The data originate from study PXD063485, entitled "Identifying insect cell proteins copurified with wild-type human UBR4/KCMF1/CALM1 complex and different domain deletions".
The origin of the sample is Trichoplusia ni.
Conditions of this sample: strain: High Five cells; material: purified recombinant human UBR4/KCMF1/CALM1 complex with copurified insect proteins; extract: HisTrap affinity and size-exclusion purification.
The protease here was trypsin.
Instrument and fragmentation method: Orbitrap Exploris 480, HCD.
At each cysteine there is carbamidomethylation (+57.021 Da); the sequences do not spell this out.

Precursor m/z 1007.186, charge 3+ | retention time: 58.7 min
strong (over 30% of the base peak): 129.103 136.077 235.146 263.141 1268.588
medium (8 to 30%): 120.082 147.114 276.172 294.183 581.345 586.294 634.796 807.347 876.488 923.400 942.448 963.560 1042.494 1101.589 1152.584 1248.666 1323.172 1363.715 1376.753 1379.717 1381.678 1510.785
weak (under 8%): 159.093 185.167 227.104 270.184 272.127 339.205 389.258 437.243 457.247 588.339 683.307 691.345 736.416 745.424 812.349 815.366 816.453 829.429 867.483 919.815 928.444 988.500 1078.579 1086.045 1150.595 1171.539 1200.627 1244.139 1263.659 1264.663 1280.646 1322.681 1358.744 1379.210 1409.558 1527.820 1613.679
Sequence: YVIGTSTKIDLGDFKLPENLNDEYFK, 0.99
PTMs: none | Molecular formula: C139H211N31O44 | Monoisotopic mass: 3018.5226 Da | Explained intensity: 73% | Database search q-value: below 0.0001 | Residues whose order the peaks leave open: Y1-V2, G4-I9, L11-D13, N21-D22
Matched peaks: y1 at 147.114, y2 at 294.183, y3 at 457.247, y4 at 586.294, y6 at 815.366, y7 at 928.444, y8 at 1042.494, y9 at 1171.539, y10 at 1268.588, y10++ at 634.796, y11 at 1381.678, y11++ at 691.345, y23++ at 1322.681, y24++ at 1379.210, y24+++ at 919.815, b2 at 263.141, b9 at 963.560, b10 at 1078.579, b13 at 1363.715, b14 at 1510.785, b16++ at 876.488, y1-H2O at 129.103, y2-H2O at 276.172, y5-H2O at 683.307, b16-H2O++ at 867.483, a2 at 235.146, internal PE at 227.104, internal VIG at 270.184, internal FKL at 389.258, Imm-F at 120.082, Imm-Y at 136.077, y23++ isotope at 1323.172, y24++ isotope at 1379.717